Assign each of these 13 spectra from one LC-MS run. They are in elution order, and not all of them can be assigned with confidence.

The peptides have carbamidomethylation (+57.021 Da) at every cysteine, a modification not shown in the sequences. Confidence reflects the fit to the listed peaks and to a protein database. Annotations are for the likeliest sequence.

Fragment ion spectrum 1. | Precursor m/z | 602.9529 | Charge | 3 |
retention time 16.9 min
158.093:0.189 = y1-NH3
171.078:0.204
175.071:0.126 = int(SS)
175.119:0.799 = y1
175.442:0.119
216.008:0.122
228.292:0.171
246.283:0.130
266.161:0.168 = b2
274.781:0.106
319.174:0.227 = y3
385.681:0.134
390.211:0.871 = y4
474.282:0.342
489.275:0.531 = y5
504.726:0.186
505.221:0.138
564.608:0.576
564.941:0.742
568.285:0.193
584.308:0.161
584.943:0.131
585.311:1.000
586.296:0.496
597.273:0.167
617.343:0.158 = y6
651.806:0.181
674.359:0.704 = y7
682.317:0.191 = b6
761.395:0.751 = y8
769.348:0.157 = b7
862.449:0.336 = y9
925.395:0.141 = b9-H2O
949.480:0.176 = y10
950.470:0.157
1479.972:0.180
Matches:
* HKSEAESSSTSGQVAGSR isolated at M+2 | very high
Molecular formula: C70H117N25O31; Protein's organism: Bombyx mori; Residues the ladder does not order: H1-K2, S3-E6, G16-S17

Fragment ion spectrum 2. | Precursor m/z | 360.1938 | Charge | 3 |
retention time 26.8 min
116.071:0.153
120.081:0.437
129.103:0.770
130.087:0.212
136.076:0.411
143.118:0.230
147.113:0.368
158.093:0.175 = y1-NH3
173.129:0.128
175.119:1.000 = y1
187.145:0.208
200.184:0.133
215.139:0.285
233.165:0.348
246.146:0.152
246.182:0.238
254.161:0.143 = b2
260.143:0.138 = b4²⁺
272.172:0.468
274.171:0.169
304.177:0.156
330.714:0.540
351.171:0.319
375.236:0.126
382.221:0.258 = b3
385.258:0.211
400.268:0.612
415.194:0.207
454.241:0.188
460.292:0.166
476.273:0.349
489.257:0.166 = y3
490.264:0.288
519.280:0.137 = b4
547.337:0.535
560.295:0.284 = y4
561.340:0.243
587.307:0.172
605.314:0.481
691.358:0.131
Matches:
* RPQHAQWR | very high
Molecular formula: C47H71N19O11; Termini: one end was not made by the enzyme; Residues the ladder does not order: R1-P2, Q6-W7

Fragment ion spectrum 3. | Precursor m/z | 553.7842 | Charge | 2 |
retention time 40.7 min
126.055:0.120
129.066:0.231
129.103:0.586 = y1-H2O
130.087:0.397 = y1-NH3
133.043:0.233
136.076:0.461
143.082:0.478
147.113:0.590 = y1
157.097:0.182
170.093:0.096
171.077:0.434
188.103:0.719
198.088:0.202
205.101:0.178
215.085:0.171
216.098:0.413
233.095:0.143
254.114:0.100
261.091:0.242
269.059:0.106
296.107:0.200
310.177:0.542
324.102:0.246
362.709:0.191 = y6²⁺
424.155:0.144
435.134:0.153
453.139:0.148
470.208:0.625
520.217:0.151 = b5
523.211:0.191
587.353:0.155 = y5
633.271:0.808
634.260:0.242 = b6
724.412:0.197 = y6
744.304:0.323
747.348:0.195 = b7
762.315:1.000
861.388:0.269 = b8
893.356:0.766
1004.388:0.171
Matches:
* EN[Ammonia-loss]GVHNINVK | moderate

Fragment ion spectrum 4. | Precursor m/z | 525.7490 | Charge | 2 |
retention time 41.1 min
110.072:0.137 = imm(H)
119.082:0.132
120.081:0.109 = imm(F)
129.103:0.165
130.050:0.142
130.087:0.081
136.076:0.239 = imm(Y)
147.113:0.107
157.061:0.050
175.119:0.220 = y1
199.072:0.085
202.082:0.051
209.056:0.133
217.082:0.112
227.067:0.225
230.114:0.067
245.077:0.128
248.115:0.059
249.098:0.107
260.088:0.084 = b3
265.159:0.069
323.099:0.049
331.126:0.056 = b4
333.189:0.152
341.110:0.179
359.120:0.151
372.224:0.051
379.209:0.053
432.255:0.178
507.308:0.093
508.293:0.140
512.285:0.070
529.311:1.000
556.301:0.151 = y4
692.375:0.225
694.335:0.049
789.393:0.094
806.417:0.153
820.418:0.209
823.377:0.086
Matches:
* SGDAYPHFR isolated at M+1 | moderate

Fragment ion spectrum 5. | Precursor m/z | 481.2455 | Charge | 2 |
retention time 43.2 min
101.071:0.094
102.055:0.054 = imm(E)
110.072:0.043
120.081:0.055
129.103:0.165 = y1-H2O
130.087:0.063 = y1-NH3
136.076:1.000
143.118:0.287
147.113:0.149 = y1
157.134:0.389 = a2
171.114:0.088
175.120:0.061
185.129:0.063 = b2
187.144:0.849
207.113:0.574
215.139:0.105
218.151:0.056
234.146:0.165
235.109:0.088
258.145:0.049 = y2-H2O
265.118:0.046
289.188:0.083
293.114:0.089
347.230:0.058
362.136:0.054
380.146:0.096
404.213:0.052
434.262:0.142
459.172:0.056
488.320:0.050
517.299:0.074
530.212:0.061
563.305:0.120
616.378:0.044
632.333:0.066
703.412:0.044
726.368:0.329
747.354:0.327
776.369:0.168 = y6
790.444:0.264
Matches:
* AIEEELEK isolated at M+1 | very low

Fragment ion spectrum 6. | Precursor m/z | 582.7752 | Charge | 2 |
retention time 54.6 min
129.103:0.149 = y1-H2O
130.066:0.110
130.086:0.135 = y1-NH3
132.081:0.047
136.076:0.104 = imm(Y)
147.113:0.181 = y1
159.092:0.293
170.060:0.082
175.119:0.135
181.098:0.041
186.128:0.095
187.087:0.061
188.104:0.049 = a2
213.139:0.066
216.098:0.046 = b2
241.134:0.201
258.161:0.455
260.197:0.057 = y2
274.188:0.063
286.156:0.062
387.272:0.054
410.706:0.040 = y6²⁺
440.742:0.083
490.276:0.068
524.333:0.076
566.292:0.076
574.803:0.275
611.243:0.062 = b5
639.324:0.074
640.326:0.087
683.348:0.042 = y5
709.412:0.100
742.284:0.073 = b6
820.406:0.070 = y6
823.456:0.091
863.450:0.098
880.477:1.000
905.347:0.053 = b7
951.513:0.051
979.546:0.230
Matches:
* NTEHEMYLK | very high
Molecular formula: C50H77N13O17S; Termini: one end was not made by the enzyme; Residues the ladder does not order: N1-T2

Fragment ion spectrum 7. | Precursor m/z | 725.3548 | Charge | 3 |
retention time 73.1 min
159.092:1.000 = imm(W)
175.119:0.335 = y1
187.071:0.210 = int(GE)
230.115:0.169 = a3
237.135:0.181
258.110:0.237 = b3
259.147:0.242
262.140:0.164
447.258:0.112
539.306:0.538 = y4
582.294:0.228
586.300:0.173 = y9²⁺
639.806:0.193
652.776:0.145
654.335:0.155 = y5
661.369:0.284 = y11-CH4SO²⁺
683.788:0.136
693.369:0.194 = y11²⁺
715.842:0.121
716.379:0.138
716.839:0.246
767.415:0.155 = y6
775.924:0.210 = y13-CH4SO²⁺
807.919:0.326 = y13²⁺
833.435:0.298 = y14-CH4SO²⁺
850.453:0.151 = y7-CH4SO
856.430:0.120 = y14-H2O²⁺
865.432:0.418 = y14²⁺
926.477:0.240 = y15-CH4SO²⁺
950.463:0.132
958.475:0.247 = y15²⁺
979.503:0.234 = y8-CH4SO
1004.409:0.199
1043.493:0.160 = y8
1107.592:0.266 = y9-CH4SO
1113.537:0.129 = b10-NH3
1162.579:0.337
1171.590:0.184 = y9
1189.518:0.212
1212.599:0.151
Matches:
* AGEWDTQTIKEM[Oxidation]LDHQVR isolated at M+1 | very high
Molecular formula: C92H145N27O32S; Protein's organism: Bombyx mori; Residues the ladder does not order: A1-E3, T6-Q7, T8-I9, E11-M12, H15-V17

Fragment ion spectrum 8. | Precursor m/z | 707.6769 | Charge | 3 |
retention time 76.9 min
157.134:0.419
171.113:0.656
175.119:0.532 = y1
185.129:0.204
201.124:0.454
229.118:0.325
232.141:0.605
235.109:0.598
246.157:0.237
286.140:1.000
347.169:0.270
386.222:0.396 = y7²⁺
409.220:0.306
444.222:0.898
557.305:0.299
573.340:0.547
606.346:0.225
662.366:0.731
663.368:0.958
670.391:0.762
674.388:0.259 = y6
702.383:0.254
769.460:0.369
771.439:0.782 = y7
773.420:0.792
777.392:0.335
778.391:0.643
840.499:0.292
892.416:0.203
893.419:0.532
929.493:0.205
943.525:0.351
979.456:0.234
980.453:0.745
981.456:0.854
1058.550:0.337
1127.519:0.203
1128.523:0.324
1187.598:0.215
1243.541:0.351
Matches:
* ADAGLYQCSPAGGTPADVTLR isolated at M+1 | low

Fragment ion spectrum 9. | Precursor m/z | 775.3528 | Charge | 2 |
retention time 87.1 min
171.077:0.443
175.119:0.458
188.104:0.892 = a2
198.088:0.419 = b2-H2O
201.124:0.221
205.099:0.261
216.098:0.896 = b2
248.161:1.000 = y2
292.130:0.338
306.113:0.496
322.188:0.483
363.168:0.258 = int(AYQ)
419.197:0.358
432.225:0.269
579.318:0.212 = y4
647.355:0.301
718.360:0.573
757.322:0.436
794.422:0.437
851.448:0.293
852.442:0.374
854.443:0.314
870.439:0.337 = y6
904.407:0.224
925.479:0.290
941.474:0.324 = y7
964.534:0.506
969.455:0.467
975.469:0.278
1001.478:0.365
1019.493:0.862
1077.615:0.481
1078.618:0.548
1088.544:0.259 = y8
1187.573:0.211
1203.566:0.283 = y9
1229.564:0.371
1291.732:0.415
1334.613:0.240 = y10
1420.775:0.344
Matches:
* NTMDFAYQLW[Dioxidation]TK | high
Molecular formula: C70H100N16O22S; Residues the ladder does not order: N1-T2, Y7-Q8, L9-W10, T11-K12

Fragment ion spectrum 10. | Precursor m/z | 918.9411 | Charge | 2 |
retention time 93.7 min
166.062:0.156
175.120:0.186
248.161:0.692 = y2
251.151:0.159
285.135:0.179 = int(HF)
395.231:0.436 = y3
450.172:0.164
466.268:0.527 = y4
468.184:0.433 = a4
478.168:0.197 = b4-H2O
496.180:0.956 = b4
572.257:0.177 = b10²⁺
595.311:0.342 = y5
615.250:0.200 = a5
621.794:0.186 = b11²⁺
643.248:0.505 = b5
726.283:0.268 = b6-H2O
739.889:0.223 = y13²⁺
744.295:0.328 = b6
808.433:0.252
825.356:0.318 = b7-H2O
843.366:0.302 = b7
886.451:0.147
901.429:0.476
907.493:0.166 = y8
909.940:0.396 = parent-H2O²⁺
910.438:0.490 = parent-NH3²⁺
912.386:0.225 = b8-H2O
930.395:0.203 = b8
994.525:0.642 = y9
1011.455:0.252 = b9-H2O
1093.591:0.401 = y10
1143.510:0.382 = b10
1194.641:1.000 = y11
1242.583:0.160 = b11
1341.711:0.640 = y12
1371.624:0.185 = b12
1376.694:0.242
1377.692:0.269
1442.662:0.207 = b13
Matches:
* [Acetyl]-DSNHFTVSVNVEAFTK | low

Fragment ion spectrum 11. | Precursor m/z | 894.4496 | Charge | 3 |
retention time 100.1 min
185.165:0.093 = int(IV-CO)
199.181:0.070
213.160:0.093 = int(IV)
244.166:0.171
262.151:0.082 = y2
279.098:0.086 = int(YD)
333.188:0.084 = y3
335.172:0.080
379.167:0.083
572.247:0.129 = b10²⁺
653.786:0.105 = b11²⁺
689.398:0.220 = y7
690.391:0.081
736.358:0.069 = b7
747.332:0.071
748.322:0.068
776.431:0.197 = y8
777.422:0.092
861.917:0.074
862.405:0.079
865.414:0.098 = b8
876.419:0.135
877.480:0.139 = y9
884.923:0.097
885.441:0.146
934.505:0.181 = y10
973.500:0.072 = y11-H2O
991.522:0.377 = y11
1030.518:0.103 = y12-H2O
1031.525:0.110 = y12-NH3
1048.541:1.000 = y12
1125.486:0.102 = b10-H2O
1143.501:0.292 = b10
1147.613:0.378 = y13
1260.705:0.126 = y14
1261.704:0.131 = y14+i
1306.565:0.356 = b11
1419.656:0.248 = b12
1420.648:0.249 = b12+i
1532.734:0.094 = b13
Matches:
* GHTTPLEEYDYIIVGGGTSGSVLASR isolated at M+2 | very high
Molecular formula: C117H183N31O41; Protein's organism: Bombyx mori; Residues the ladder does not order: G1-E7, Y9-D10, G20-L23, S25-R26

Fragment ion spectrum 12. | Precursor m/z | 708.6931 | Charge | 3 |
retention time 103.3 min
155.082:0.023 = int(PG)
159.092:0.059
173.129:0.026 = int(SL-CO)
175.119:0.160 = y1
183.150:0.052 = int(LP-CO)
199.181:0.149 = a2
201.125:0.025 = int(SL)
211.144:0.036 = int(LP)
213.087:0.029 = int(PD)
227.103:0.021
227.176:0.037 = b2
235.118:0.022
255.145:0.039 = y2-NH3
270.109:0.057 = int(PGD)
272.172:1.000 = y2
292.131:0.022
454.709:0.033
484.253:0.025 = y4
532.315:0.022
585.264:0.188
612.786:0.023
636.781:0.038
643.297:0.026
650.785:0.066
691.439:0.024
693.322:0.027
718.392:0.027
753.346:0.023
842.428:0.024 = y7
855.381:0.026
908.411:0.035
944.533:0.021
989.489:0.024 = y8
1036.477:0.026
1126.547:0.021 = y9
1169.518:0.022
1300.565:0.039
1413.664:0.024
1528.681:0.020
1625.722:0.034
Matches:
* LLPGDSLDSVHFNMIPDPR isolated at M+1 | high
Molecular formula: C94H147N25O29S; Protein's organism: Bombyx mori; Residues the ladder does not order: P3-V10, N13-I15, P16-D17

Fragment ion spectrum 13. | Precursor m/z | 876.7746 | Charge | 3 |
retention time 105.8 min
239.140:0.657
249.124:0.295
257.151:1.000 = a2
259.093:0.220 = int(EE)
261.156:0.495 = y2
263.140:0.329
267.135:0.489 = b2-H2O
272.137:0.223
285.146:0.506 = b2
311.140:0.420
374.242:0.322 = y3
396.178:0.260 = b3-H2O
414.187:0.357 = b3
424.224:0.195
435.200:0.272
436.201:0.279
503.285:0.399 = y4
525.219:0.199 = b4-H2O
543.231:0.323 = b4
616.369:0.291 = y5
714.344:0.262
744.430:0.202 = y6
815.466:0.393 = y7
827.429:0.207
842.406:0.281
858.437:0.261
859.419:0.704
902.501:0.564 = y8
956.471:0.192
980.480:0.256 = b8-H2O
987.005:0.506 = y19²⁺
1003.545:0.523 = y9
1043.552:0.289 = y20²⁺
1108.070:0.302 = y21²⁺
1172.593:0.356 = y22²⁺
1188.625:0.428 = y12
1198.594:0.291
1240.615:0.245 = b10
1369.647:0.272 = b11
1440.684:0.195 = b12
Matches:
* [Acetyl]-ELEELGERLEEAGGATSAQIELNK | moderate

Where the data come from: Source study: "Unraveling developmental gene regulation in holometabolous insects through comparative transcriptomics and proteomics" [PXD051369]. Source organism: Bombyx mori. Proteins were cut into peptides with trypsin. Mass spectrometer: Orbitrap Exploris 480. Fragmentation method: HCD.